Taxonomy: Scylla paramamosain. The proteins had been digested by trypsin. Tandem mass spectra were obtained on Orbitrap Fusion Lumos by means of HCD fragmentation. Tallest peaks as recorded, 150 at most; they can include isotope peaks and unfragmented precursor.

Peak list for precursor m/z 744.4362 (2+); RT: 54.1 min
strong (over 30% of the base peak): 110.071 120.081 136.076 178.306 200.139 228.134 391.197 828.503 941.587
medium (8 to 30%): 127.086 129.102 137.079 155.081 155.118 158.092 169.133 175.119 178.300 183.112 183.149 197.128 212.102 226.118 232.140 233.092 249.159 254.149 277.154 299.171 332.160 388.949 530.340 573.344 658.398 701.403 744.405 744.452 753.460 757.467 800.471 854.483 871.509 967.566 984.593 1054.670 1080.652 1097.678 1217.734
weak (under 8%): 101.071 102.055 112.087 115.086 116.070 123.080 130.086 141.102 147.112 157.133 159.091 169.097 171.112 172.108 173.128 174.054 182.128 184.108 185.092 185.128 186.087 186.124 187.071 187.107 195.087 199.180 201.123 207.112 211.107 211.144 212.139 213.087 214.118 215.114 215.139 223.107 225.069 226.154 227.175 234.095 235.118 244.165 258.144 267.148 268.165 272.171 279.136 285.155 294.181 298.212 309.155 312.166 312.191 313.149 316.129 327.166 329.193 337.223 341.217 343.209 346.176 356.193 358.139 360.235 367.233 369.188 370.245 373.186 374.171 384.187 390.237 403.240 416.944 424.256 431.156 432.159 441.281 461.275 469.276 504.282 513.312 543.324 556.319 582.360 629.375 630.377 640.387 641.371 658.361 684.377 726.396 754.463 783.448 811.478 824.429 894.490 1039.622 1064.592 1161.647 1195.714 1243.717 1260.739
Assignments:
mz,ion
175.12,y1
232.14,y2
403.24,y3
573.34,y5
701.40,y6
800.47,y7
871.51,y8
984.59,y9
1097.68,y10
1260.74,y11
228.13,b2
391.20,b3
504.28,b4
158.09,y1-NH3
215.11,y2-NH3
556.32,y5-NH3
684.38,y6-NH3
783.45,y7-NH3
854.48,y8-NH3
967.57,y9-NH3
1080.65,y10-NH3
1243.72,y11-NH3
211.11,b2-NH3
373.19,b3-H2O
374.17,b3-NH3
200.14,a2
157.13,internal IA-CO
171.11,internal AV
185.13,internal IA
186.09,internal QG
199.18,internal II-CO
227.18,internal II
249.16,internal LY-CO
277.15,internal LY
285.16,internal VQG
298.21,internal IIA
299.17,internal AVQ
356.19,internal AVQG
390.24,internal LYI
461.28,internal YIIA
101.07,Q immonium
112.09,R-NH3 immonium
136.08,Y immonium
137.08,Y immonium iso1
Proposed peptide: NLYIIAVQGIK[Carbamyl]GR
Probability correct: 80%
Other contenders: n/a